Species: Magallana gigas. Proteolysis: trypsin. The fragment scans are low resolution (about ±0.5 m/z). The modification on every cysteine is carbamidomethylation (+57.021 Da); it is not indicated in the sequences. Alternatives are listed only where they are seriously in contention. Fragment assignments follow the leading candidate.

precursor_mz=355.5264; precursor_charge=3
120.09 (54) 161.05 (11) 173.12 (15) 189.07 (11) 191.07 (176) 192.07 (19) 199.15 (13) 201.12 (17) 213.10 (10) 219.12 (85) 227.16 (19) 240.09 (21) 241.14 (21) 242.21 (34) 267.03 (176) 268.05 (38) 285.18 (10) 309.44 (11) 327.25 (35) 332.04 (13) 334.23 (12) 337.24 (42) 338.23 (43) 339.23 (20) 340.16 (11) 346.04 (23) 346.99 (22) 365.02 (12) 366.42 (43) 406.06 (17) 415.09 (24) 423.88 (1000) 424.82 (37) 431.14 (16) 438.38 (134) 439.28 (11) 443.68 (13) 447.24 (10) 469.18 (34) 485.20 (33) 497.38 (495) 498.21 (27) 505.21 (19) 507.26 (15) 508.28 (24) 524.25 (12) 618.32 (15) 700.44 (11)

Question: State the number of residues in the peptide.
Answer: Length: 9 residues.

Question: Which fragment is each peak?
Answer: 423.88 [y7 2+]; 497.38 [y8 2+]; 191.07 [a2]; 219.12 [b2]; 120.09 [immonium F]; 338.23 [b6 2+]; 366.42 [y6 2+]

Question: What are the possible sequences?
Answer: AFDLLDKDK - near certain, 99%

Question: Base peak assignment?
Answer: Peak at m/z 423.88, assigned y7 2+: the last 7 residues (DLLDKDK), charge 2+.